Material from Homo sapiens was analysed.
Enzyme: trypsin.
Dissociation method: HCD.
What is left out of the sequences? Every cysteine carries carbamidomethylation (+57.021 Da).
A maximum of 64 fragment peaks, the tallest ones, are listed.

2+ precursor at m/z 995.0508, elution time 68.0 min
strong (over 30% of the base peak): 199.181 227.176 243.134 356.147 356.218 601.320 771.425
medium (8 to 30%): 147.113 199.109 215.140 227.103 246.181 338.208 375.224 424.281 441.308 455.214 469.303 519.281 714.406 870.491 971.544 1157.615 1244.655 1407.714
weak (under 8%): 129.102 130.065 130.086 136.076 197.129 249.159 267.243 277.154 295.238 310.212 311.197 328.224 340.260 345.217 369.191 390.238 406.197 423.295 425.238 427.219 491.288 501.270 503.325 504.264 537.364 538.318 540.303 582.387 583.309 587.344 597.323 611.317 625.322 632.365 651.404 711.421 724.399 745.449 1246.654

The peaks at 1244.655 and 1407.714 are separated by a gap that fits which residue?
Between the peaks lies a gap of 163.059, matching tyrosine (Y), for which the residue mass is 163.063.

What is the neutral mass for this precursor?
1988.087 Da, from (m/z − 1.00728) × 2.

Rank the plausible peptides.
- ILELLYSWTVGLPEEVK | 99%

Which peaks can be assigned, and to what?
ion	m/z
y1-H2O	129.102
y1-NH3	130.086
immonium Y	136.076
y1	147.113
int. PE-CO	199.109
a2	199.181
int. LE-CO	215.140
int. PE	227.103
b2	227.176
int. LE	243.134
y2	246.181
int. LY-CO	249.159
int. LY	277.154
a3	328.224
b3-H2O	338.208
int. PEE	356.147
b3	356.218
y3	375.224
int. LLY	390.238
a4	441.308
int. PEEV	455.214
b4	469.303
y4	504.264
int. ELLY	519.281
b5	582.387
y5-H2O	583.309
y5	601.320
y6	714.406
b6	745.449
y7	771.425
y8	870.491
y9	971.544
y10	1157.615
y11	1244.655
y12	1407.714

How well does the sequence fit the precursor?
The deviation from the calculated m/z of 995.0508 is 0.0 ppm.

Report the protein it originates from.
ADP-ribosylation factor-binding protein GGA1 (GGA1, Q9UJY5), residues 115 to 131.